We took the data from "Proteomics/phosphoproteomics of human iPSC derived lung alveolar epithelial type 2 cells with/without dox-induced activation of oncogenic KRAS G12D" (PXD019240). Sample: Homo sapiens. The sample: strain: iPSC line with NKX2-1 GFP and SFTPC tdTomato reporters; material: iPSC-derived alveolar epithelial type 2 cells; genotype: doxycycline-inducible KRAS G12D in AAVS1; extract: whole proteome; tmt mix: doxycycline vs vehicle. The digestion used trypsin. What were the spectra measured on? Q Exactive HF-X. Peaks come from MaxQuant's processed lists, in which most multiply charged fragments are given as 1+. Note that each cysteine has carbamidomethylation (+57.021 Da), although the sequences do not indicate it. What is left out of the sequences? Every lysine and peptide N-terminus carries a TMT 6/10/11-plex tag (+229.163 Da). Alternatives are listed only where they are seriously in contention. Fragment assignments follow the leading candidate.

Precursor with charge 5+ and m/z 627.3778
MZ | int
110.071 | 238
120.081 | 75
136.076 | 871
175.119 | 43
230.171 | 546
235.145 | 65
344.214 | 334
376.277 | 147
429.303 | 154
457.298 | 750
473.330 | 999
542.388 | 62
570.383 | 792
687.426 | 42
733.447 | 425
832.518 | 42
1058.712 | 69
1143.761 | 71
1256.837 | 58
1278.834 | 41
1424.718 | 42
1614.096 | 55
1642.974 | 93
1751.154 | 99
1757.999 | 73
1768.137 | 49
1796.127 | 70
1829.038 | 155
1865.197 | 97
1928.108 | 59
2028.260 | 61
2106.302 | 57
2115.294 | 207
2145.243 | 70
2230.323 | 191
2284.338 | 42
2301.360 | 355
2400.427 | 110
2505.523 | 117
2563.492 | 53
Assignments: y1+ at 376.277 | y2+ at 473.330 | y4+ at 687.426 | y6+ at 1143.761 | y7+ at 1256.837 | y8+ at 1614.096 | y9+ at 1751.154 | y10+ at 1865.197 | y11+ at 2028.260 | y12+ at 2115.294 | y13+ at 2230.323 | y14+ at 2301.360 | y15+ at 2400.427 | y16+ at 2563.492 | b1+ at 344.214 | b2+ at 457.298 | b3+ at 570.383 | b4+ at 733.447 | b5+ at 832.518 | y14-NH3+ at 2284.338 | a2+ at 429.303 | a3+ at 542.388 | imm. H at 110.071 | imm. Y at 136.076 | intact tag at 230.171
Peptide matches:
1. NLLYVADSYNHKIKVVDPK, near certain
Modified residues: only the fixed ones; Chemical formula: C134[13C]16H242N30[15N]4O37; Monoisotopic mass: 3131.8518 Da; Explained intensity: 86%; Bonds covered: 16 of 18; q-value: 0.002; From protein: NHL repeat-containing protein 2 (NHLRC2, Q8NBF2); Position in protein: 487-505; Order not fixed by the main ion series: K14-V15, V16-D17